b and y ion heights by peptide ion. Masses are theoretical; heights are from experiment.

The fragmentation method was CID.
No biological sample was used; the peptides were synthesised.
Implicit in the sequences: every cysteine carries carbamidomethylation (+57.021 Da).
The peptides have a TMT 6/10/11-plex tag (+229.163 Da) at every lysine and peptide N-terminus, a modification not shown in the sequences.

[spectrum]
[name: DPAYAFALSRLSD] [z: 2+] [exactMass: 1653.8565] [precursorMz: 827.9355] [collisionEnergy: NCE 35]
345.197:65 (b1)
442.250:3 (b2)
490.262:2 (y4)
513.287:8 (b3)
577.294:6 (y5)
661.359:33 (b10(2+))
676.350:16 (b4)
690.378:11 (y6)
717.901:11 (b11(2+))
747.387:39 (b5)
761.415:53 (y7)
894.456:12 (b6)
908.484:10 (y8)
965.493:18 (b7)
979.521:16 (y9)
1078.577:7 (b8)
1142.584:7 (y10)
1165.609:3 (b9)
1213.621:6 (y11)
1310.674:100 (y12)

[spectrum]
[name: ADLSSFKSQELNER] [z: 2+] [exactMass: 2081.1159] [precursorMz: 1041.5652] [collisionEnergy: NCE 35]
301.207:3 (b1)
416.234:25 (b2)
418.204:1 (y3)
438.215:1 (y7(2+))
529.318:6 (b3)
531.289:11 (y4)
604.358:2 (b7(2+))
616.350:6 (b4)
647.874:2 (b8(2+))
660.331:4 (y5)
690.378:18 (y9(2+))
703.382:6 (b5)
711.903:4 (b9(2+))
733.894:5 (y10(2+))
776.425:10 (b10(2+))
777.410:5 (y11(2+))
788.390:4 (y6)
832.967:7 (b11(2+))
833.952:100 (y12(2+))
850.451:3 (b6)
875.422:15 (y7)
889.988:7 (b12(2+))
891.465:11 (y13(2+))
954.509:21 (b13(2+))
1207.709:9 (b7)
1232.680:8 (y8)
1294.741:3 (b8)
1379.748:8 (y9)
1422.799:4 (b9)
1466.780:9 (y10)
1551.842:11 (b10)
1553.812:10 (y11)
1664.926:3 (b11)
1666.896:18 (y12)
1778.969:3 (b12)
1781.923:4 (y13)
1908.011:11 (b13)

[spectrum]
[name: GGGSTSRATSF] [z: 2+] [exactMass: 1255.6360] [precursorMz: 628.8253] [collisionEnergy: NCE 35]
253.118:20 (y2)
287.192:12 (b1)
344.213:10 (b2)
354.166:4 (y3)
385.196:4 (y7(2+))
401.235:14 (b3)
416.727:71 (b7(2+))
425.203:8 (y4)
452.246:16 (b8(2+))
485.733:27 (y10(2+))
488.267:37 (b4)
502.770:45 (b9(2+))
546.286:100 (b10(2+))
581.304:18 (y5)
589.314:61 (b5)
668.336:10 (y6)
676.346:41 (b6)
769.384:10 (y7)
832.447:2 (b7)
856.416:10 (y8)
913.437:8 (y9)
970.459:22 (y10)
1004.532:2 (b9)

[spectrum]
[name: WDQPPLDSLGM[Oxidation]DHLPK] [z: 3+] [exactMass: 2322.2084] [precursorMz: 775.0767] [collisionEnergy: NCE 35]
362.239:3 (y4(2+))
376.276:16 (y1)
473.328:100 (y2)
521.781:3 (y7(2+))
531.276:32 (b2)
586.413:16 (y3)
621.839:24 (y9(2+))
659.335:27 (b3)
679.353:3 (y10(2+))
723.471:8 (y4)
756.388:11 (b4)
832.948:16 (y13(2+))
838.498:8 (y5)
869.409:43 (b13(2+))
896.977:5 (y14(2+))
925.951:41 (b14(2+))
966.525:5 (b6)
974.477:3 (b15(2+))
1042.555:5 (y7)
1081.552:22 (b7)
1168.584:3 (b8)
1281.668:5 (b9)
1338.689:3 (b10)
1600.751:3 (b12)